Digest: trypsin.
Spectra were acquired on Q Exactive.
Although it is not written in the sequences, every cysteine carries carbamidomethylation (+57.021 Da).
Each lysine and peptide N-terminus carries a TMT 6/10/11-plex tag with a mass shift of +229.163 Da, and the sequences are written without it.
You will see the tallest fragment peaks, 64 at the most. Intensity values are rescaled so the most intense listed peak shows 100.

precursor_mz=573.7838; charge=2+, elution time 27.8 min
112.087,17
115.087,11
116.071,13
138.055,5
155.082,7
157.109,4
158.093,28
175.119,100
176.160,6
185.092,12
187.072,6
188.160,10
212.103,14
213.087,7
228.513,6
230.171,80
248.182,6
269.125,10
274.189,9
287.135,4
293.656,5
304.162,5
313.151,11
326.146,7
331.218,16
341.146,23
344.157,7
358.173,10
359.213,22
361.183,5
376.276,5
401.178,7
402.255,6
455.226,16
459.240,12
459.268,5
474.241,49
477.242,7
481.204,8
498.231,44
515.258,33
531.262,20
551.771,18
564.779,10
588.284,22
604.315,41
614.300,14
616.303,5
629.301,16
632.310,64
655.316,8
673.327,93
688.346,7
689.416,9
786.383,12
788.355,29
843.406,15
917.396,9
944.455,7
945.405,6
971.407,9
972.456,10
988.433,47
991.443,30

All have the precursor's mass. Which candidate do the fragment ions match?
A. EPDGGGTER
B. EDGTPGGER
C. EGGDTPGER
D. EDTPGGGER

EDGTPGGER (B).

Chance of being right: 99%
Ions assigned: 112.09 = R-17 immonium, 155.08 = int PG, 157.11 = y1-18, 158.09 = y1-17, 175.12 = y1, 187.07 = int GE, 212.10 = int PGG, 230.17 = cleaved tag, 287.14 = y2-17, 304.16 = y2, 313.15 = int GTPG, 331.22 = a1, 341.15 = int PGGE, 344.16 = y3-17, 359.21 = b1, 361.18 = y3, 401.18 = y4-17, 474.24 = b2, 498.23 = y5-17, 515.26 = y5, 531.26 = b3, 564.78 = prec-18(2+), 604.32 = a4, 614.30 = b4-18, 616.30 = y6, 632.31 = b4, 655.32 = y7-18, 673.33 = y7, 786.38 = b6, 788.36 = y8, 843.41 = b7, 944.46 = a8, 972.46 = b8